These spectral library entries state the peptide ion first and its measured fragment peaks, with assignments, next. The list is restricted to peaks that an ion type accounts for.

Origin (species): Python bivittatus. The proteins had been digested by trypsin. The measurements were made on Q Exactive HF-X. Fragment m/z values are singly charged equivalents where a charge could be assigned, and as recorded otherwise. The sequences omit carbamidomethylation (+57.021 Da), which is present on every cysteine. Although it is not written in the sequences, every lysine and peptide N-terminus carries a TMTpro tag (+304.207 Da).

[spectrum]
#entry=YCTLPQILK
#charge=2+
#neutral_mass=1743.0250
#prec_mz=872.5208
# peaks
226.119  12 [internal PQ]
305.215  23 [whole tag]
339.203  11 [internal LPQ]
440.283  13 [a1]
451.320  54 [y1]
468.278  31 [b1]
564.405  34 [y2]
600.314  5 [a2]
628.309  18 [b2]
677.489  17 [y3]
701.362  9 [a3]
711.346  9 [b3-H2O]
729.357  50 [b3]
814.446  22 [a4]
824.431  13 [b4-H2O]
842.441  75 [b4]
902.600  100 [y5]
1015.685  8 [y6]
1067.552  18 [b6]
1116.731  5 [y7]
1180.636  13 [b7]
1276.766  7 [y8]
1293.723  9 [b8]
1744.034  78 [p]
ID confidence: 0.99